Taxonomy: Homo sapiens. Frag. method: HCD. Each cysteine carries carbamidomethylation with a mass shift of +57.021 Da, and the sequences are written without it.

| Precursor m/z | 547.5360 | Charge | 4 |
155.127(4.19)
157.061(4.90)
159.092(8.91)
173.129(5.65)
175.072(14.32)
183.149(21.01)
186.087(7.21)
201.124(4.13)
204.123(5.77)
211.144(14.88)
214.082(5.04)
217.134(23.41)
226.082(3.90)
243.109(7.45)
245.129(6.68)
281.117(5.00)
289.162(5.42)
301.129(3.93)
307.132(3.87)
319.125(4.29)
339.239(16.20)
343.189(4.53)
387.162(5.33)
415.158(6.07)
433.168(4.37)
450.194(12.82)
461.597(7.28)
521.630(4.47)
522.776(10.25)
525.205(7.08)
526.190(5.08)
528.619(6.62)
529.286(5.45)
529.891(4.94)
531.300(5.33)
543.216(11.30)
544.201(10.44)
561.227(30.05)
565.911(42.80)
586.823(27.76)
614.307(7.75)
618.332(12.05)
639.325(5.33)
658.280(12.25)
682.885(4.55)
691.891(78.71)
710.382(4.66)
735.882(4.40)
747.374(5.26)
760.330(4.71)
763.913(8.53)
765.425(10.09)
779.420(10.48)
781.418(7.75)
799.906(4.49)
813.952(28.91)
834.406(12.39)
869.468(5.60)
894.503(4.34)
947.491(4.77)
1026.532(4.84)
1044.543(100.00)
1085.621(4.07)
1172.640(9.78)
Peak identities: b6 at 561.227 | int. PIK at 339.239 | b2 at 175.072 | b7 at 658.280 | b6-H2O at 543.216 | b6-NH3 at 544.201 | b5-H2O at 415.158 | int. GSNQ at 387.162 | b3-H2O at 214.082 | b2-H2O at 157.061 | b5 at 433.168 | b4 at 319.125
Sequence: SSGSNQPFPIKPLSESKN(deam)RL
Probability: 90%
Competing matches: none found
Calculated mass: 2186.1331 Da
Mass error: -8.3 ppm
From protein: Palmitoyltransferase ZDHHC20 (ZDHHC20, Q5W0Z9)
Position in protein: 315-334
Taxon: Homo sapiens
Observed mass: 2186.115 Da
Stretches of unproven order: G3-S4, F8-L20